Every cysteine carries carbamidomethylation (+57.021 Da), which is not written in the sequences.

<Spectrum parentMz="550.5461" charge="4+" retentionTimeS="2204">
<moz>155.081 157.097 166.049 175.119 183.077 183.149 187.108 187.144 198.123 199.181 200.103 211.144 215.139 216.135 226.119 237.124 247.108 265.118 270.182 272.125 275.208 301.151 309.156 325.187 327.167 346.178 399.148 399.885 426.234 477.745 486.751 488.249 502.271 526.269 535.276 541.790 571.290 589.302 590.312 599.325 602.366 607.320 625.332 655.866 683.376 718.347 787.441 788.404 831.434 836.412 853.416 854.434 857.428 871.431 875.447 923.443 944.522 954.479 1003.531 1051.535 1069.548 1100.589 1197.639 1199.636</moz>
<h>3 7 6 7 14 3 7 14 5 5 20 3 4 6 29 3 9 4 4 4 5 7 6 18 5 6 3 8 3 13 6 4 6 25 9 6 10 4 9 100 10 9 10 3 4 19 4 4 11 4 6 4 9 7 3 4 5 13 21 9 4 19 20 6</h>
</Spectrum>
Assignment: AQTPQVYTIPPPREQMSKK
ID confidence: very high, 99%
Intensity explained: 63%
Cleavages seen: 8 of 18
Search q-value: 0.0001
Neutral mass: 2198.155 Da
Order taken from the database: A1-Q2, P4-V6, Y7-T8, P12-S17
Explained peaks:
  183.077 b2-NH3+
  183.149 int IP-CO
  187.144 int TI-CO
  198.123 int PQ-CO
  200.103 b2+
  211.144 int IP
  215.139 int TI
  216.135 int SK
  226.119 int PQ
  237.124 int YT-CO
  247.108 int YT-H2O
  265.118 int YT
  275.208 y2+
  301.151 b3+
  309.156 int QTP-H2O
  325.187 int PQV
  327.167 int QTP
  399.885 y10+++
  426.234 int TPQV
  488.249 int PQVY
  502.271 y8++
  541.790 y9-H2O++
  589.302 int PQVYT
  599.325 y10++
  607.320 b6-H2O+
  625.332 b6+
  655.866 y11++
  871.431 b8-H2O+
  954.479 b17-NH3++
  1003.531 y8+
  1100.589 y9+
  1197.639 y10+

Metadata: Organism(s): Arabidopsis thaliana. Sample conditions: treatment: bait: anti-FLAG immunoprecipitation; extract: anti-FLAG immunoprecipitate. The protease here was trypsin. The instrument in this experiment was Q Exactive; ions were fragmented by HCD.